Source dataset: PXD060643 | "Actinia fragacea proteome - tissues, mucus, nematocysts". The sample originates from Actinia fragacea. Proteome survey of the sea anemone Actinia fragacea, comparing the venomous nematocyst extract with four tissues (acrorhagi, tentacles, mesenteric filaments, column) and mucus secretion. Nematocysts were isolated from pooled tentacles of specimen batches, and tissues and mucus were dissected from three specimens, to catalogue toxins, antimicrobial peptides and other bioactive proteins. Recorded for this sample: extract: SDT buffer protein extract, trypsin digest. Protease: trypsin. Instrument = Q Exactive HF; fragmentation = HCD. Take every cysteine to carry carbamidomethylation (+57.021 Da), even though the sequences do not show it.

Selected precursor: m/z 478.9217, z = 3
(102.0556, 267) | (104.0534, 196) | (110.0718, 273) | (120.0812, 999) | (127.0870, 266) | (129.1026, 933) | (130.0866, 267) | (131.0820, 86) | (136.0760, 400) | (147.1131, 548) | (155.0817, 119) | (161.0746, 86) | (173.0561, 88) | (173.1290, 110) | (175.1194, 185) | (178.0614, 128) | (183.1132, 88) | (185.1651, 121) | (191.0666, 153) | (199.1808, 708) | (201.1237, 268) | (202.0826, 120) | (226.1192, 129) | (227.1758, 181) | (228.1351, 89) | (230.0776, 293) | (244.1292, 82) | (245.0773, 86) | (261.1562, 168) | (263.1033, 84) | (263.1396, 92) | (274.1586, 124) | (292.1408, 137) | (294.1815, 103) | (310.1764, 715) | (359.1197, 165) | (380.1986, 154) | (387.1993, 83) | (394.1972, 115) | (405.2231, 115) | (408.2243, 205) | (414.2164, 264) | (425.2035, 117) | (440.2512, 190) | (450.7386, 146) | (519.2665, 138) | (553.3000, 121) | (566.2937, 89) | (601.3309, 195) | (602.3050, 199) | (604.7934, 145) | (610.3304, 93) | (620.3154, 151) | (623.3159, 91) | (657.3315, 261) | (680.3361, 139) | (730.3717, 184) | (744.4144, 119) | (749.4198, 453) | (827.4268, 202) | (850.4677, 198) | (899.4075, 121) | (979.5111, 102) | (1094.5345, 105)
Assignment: ILNDETPVKDYK
Reliability: very strong
Not ruled out: nothing close
Theoretical neutral mass: 1433.7402 Da; Mass error: +2.1 ppm; Intensity explained: 42%; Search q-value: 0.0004; Protein match: UV excision repair protein RAD23 (LOC116298505, A0A6P8I2V1); Neutral mass: 1433.743 Da; Order taken from the database: P7-V8
Fragment ions: 102.0556 E immonium | 129.1026 y1-H2O | 130.0866 y1-NH3 | 136.0760 Y immonium | 147.1131 y1 | 199.1808 a2 | 227.1758 b2 | 310.1764 y2 | 359.1197 int. NDE | 425.2035 y3 | 440.2512 int. PVKD | 553.3000 y4 | 604.7934 y10^2+ | 749.4198 y6 | 850.4677 y7 | 979.5111 y8 | 1094.5345 y9